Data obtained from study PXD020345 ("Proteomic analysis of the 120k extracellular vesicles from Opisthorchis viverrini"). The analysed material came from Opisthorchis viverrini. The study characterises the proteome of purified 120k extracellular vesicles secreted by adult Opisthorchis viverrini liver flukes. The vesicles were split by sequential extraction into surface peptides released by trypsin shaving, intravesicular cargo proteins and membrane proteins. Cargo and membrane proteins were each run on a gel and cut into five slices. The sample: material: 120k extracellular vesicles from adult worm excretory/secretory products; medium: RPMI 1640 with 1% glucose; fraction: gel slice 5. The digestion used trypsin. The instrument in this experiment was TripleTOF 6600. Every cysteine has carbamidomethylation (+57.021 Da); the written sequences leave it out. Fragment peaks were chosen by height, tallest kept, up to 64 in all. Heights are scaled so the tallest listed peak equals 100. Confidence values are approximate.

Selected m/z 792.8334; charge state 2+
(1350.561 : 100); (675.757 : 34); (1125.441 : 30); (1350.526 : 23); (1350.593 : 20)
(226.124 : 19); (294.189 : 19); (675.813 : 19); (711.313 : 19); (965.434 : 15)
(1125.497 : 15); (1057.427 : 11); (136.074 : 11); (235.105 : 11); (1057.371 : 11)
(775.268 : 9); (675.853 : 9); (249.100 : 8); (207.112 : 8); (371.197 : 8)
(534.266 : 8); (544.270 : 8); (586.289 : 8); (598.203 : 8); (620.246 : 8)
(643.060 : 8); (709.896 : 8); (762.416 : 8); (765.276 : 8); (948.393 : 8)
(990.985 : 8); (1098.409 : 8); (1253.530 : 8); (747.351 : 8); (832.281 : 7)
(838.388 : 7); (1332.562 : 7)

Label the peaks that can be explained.
y2 +FK (294.189) | y4 +YE (586.289) | y7 +TYD (965.434) | y8 +C (1125.441) | y9 +Q (1253.530) | y10 +P (1350.561) | y10++ (675.813) | y11++ +A (711.313) | b2 +YA (235.105) | b5 +PQC (620.246) | y7-NH3 (948.393) | y10-H2O (1332.562) | a2 (207.112) | internal PQ (226.124) | immonium Y (136.074)

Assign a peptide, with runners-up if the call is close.
YAPQCTYDYEFK
Conf.: 99%

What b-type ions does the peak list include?
b2 and b5.

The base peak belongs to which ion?
m/z 1350.561 represents y10, namely the last 10 residues (PQCTYDYEFK), charge 1+.

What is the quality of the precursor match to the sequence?
We calculate m/z 792.8374, so the error is -5.0 ppm.

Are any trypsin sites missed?
Count: 0.